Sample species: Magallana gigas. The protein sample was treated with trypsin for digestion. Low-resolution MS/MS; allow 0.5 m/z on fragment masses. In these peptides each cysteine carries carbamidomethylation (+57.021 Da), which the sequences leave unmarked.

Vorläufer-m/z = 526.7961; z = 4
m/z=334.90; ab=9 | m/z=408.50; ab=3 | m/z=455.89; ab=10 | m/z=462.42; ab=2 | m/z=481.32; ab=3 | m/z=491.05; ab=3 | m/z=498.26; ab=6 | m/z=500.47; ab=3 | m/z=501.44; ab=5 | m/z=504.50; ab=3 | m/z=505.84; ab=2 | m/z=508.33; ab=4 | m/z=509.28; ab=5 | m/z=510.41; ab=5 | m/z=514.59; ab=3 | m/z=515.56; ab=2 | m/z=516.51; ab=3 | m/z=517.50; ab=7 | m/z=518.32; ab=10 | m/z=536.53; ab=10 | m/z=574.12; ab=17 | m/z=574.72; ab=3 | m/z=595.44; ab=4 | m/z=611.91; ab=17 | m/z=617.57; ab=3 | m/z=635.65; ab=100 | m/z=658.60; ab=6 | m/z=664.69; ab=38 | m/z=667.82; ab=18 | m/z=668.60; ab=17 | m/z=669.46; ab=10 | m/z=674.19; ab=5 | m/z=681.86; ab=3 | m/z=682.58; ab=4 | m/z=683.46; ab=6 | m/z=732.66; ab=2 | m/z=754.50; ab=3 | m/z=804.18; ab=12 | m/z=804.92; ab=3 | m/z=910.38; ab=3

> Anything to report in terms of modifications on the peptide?
No, there is none to report.

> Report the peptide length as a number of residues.
19 amino acid residues.

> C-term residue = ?
Lysine (K)

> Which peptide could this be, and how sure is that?
LSALLPDETKQHLDSVLPK
P(correct): 0.99

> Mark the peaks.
{"498.26": "b5", "536.53": "y14+++", "574.12": "y15+++ or y10-H2O++", "595.44": "b6", "611.91": "y16+++", "635.65": "y17+++", "664.69": "y18+++", "667.82": "b12++", "804.18": "y14++"}